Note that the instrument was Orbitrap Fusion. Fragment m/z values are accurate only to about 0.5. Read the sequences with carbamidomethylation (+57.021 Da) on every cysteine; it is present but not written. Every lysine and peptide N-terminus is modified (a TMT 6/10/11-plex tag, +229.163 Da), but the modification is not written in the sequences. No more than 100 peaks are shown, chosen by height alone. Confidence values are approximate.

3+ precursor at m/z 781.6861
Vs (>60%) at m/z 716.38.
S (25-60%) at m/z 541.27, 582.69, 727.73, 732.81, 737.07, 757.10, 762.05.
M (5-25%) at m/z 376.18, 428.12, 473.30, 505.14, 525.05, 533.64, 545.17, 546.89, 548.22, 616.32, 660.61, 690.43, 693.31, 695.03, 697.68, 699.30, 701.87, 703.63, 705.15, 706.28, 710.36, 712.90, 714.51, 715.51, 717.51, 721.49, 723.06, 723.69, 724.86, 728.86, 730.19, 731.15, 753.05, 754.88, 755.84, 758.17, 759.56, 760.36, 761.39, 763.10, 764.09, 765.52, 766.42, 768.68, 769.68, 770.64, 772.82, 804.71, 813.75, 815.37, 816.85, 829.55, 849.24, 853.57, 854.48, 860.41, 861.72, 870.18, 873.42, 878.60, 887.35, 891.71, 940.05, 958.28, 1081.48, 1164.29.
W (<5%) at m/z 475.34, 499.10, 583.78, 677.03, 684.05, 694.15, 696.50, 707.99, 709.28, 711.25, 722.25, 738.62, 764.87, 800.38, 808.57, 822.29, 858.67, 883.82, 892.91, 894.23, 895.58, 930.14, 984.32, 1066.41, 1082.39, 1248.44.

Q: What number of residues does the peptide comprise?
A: Peptide length = 19 residues.

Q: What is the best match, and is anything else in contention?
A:
* AM[Oxidation]VS[Phospho]PFHS[Phospho]PPSTPSSPGVR [confident, 99%]

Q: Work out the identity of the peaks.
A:
699.30	y7
800.38	y8
1081.48	y11
541.27	y11++
815.37	y15++
772.82	b11++
766.42	y15-H3PO4++
860.41	b6-H3PO4
582.69	b8-H3PO4++
723.69	b11-H3PO4++
1082.39	y11 M+1

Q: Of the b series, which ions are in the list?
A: b11.

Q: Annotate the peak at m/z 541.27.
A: The ion y11++ accounts for m/z 541.27: the last 11 residues (PPSTPSSPGVR), charge 2+.

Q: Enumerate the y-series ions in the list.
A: y7, y8, y11 and y15.

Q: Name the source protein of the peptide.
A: CapZ-interacting protein (RCSD1, Q6JBY9), residues 113 to 131.